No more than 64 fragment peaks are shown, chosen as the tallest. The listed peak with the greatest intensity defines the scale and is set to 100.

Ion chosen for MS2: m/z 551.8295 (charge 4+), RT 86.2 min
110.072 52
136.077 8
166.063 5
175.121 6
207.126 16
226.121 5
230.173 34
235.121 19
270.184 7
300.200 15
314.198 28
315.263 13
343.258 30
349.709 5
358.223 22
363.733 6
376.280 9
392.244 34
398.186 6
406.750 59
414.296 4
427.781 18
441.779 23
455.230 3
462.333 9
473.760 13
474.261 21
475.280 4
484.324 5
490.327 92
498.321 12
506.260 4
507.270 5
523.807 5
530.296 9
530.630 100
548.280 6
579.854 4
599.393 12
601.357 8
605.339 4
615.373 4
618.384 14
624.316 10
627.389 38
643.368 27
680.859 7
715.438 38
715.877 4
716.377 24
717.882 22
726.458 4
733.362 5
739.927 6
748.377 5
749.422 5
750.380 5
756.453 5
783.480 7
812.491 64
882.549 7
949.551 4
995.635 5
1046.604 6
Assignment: [TMT6plex]-LFHVGVIYPHPPQNK[TMT6plex] (confidence 99%)
Calculated mass: 2203.2672 Da
Error: +9.8 ppm
Backbone bonds with an ion: 13 of 14
Fragment annotation: 490.327: b2, 812.491: y5, 406.750: y5++, 110.072: imm(H), 715.438: y4, 627.389: b3, 230.173: tag ion, 392.244: b5++, 343.258: b1, 314.198: b3++, 441.779: b6++, 358.223: y4++, 235.121: internal PH, 207.126: internal PH-CO, 618.384: y3, 315.263: a1, 498.321: b7++, 599.393: a3, 376.280: y1, 462.333: a2, 136.077: imm(Y), 601.357: y3-NH3, 882.549: b6, 270.184: internal GVI, 783.480: b5, 398.186: internal YPH, 363.733: b4++, 739.927: y11++, 1046.604: y7, 523.807: y7++, 226.121: internal PQ, 349.709: y4-NH3++, 995.635: b7, 726.458: b4, 949.551: y6, 475.280: y6++, 579.854: b8++, 605.339: y8++

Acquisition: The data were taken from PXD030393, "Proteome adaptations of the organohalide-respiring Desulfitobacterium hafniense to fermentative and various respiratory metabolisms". Species sampled: Desulfitobacterium hafniense DCB-2. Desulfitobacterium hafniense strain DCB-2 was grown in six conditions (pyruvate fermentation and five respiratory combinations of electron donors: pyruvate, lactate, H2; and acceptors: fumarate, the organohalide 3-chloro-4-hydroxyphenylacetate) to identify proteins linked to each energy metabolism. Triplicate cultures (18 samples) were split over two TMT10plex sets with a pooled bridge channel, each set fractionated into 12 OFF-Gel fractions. Recorded for this sample: strain: DCB-2; material: cells; extract: OFF-Gel peptide fraction; fraction: 12. enzyme=trypsin. Recorded with HCD fragmentation (instrument: Orbitrap Fusion Lumos).